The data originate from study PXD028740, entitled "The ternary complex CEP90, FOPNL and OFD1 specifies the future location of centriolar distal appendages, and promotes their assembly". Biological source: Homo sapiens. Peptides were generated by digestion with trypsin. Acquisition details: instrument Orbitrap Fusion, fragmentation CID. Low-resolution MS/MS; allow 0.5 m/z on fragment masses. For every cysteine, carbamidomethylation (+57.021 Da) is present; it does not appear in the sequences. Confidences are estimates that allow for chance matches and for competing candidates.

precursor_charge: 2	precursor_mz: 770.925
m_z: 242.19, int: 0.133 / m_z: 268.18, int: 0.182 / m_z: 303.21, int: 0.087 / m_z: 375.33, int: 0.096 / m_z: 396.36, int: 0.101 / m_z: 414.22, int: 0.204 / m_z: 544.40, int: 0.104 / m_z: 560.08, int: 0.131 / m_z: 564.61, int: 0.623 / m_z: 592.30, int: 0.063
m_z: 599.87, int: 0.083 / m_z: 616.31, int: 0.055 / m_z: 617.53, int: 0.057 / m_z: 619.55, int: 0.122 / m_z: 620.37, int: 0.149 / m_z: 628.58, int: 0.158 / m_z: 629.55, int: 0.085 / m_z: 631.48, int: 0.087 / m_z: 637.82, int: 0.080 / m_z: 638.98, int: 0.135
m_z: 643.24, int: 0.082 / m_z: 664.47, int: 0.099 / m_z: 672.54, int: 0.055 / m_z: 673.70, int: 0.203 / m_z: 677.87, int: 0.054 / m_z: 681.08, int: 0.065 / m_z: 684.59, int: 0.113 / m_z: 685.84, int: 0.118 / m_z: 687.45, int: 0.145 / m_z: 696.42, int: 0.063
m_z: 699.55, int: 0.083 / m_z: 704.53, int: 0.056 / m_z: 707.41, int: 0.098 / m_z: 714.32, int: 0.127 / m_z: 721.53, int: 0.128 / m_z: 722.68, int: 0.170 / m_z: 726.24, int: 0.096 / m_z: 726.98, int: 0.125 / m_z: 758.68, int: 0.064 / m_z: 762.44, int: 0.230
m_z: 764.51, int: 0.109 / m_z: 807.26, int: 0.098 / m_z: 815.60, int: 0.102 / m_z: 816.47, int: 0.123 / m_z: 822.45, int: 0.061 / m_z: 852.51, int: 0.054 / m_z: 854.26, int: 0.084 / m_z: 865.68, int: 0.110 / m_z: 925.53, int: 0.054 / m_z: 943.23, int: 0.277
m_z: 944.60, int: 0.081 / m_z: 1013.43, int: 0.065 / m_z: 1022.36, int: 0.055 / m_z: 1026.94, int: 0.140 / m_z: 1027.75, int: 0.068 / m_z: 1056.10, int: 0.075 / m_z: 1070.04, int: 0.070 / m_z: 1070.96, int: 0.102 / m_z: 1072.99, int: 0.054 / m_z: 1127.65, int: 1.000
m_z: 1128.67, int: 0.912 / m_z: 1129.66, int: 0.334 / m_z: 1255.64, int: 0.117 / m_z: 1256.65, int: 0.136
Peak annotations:
375.33,y3 +VTR
616.31,y5 +QI
687.45,y6 +A
815.60,y7 +Q
1127.65,y10 +PSQ
564.61,y10++
1255.64,y11 +Q
628.58,y11++
414.22,b4
1013.43,y9-NH3
268.18,b3-H2O
Assignment: ATIQPSQQAQIVTR
Probability correct: 0.99
Calculated mass: 1539.8369 Da
Intensity explained: 30%
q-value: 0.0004
Species: Homo sapiens
Order not fixed by the main ion series: A1-I3, P5-Q7, Q10-I11, V12-R14